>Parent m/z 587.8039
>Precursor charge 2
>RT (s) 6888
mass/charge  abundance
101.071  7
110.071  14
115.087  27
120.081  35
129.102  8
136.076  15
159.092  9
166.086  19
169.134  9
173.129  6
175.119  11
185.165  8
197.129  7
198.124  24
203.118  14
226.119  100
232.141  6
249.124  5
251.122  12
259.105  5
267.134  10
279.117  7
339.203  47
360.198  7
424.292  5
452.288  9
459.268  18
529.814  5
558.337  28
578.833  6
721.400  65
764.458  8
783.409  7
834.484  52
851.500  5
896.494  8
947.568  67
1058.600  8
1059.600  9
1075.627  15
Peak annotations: immonium F (120.081); immonium Y (136.076); a2 (251.122); y8 (896.494); y1-18 (129.102); y7 (783.409); b2 (279.117)
Best candidate: FMLYMLTAGK, low, 60%; or another sequence or form, low, 40%

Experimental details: Conditions of this sample: organism: Phelipanche ramosa; material: seeds. The proteins had been digested by trypsin. Acquisition: HCD on Orbitrap Exploris 240.